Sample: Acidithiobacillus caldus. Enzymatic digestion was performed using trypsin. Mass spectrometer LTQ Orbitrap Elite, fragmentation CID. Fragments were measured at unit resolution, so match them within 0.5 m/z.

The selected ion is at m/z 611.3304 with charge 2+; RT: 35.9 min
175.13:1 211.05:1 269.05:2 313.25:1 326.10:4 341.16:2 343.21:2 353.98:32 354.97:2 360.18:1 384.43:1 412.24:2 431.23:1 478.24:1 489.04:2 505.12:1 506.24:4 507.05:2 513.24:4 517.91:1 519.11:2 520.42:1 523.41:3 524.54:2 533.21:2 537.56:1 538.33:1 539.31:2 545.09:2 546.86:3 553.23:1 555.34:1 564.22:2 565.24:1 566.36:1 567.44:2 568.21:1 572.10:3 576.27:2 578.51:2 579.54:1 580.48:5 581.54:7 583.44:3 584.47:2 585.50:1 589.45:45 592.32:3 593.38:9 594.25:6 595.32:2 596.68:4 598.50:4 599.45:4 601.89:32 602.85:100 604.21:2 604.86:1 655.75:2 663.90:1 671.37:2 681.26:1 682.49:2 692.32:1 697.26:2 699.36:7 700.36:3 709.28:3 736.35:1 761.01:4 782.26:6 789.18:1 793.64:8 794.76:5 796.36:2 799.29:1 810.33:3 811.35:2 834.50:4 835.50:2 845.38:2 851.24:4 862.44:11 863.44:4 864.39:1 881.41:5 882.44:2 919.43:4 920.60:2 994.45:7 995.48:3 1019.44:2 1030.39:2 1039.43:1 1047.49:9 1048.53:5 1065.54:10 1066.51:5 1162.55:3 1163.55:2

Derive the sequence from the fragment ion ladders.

The precursor appears at m/z 611.3304 with charge 2+; its neutral mass is 1220.646 Da.

y-ion series, C-terminus onward, starting at 19.018 (water plus a proton):
y? 709.28: +690.26 = a gap, not read here
y? 810.33: +101.05 = T
y? 881.41: +71.08 = A
y? 994.45: +113.04 = L/I
y? 1065.54: +71.09 = A
End of the y ladder to MH+: 156.11 = R

Beginning at a proton (1.007), read the b ions from the N-terminus:
b? 341.16: +340.15 = a gap, not read here
b? 412.24: +71.08 = A
b? 513.24: +101.00 = T
b? 699.36: +186.12 = W
b? 862.44: +163.08 = Y
b? 919.43: +56.99 = G
b? 1047.49: +128.06 = K/Q
Gap from the last b ion to MH+ - H2O: 156.15 = R

It matches RAIATWYGQR, which is 1220.641 Da by calculation. The mass differences alone cannot distinguish L from I or K from Q.

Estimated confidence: 99%
Fragment annotation: b3 at 341.16; b4 at 412.24; y4-NH3 at 506.24; b5 at 513.24; prec-H2O²⁺ at 601.89; a6 at 671.37; b6 at 699.36; b6 M+1 at 700.36; y5 at 709.28; y6 at 810.33; y6 M+1 at 811.35; b7-NH3 at 845.38; b7 at 862.44; y7 at 881.41; y7 M+1 at 882.44; b8 at 919.43; b8 M+1 at 920.60; y8 at 994.45; y8 M+1 at 995.48; b9-NH3 at 1030.39; b9 at 1047.49; y9 at 1065.54; y9 M+1 at 1066.51